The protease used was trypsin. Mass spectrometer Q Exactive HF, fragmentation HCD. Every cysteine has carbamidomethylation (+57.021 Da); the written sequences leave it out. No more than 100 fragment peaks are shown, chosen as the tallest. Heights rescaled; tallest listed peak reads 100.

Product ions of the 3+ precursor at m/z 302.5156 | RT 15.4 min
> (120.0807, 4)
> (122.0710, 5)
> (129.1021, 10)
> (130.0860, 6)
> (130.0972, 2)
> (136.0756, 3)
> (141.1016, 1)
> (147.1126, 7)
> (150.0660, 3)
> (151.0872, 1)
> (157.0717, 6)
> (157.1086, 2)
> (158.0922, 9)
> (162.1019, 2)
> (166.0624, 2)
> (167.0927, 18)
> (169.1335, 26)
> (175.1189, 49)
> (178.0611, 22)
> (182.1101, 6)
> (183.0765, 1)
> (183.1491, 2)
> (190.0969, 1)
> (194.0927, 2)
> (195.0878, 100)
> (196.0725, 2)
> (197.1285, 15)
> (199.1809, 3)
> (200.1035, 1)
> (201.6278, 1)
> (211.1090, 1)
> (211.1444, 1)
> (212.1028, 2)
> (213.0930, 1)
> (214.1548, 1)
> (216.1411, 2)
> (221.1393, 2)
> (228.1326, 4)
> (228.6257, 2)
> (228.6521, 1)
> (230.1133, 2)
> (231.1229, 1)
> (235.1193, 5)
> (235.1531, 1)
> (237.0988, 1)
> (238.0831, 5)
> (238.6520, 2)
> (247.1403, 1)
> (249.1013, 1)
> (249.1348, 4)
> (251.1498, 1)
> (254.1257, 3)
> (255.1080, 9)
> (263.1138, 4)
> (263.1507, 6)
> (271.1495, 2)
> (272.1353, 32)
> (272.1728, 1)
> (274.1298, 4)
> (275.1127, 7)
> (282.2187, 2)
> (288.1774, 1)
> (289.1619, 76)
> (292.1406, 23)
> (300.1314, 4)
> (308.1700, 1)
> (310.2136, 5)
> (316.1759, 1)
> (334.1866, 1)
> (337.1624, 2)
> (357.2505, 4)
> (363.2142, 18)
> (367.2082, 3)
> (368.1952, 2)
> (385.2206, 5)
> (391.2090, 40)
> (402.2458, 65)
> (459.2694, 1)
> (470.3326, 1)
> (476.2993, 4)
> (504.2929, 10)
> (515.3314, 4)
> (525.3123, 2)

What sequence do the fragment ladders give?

The precursor's neutral mass is 904.525 Da, given m/z 302.5156 and charge 3+.

For the y series, read from the C-terminus and start from water plus a proton (19.018):
y1 175.1189: +156.1011 = R
y2 289.1619: +114.0430 = N
y3 402.2458: +113.0839 = L/I
y4 515.3314: +113.0856 = L/I
How far from the last y ion to MH+? 390.20 = a gap that this step does not resolve

b series, read from the N-terminus, starting from a proton (1.007):
b2 195.0878: +194.0805 = a gap (could be G + H, in either order)
b3 292.1406: +97.0528 = P
b4 391.2090: +99.0684 = V
b5 504.2929: +113.0839 = L/I
Last b -> MH+ - H2O (whole peptide): 383.23 = a gap that this step does not resolve

Together the steps give [194.0805]PVLLNR, with each open stretch written as its mass. Any L could be I.

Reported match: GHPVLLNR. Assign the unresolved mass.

Gap 194.0805 -> GH (194.080)
Calculated mass 904.524 Da; observed 904.525 Da.

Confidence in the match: confident
Assigned peaks: 157.11 = y1-18, 158.09 = y1-17, 167.09 = a2, 169.13 = PV-28 internal, 175.12 = y1, 195.09 = b2, 197.13 = PV internal, 201.63 = y3(2+), 228.13 = LN internal, 235.12 = HP internal, 271.15 = y2-18, 272.14 = y2-17, 274.13 = b3-18, 289.16 = y2, 292.14 = b3, 310.21 = PVL internal, 334.19 = HPV internal, 363.21 = a4, 385.22 = y3-17, 391.21 = b4, 402.25 = y3, 476.30 = a5, 504.29 = b5, 515.33 = y4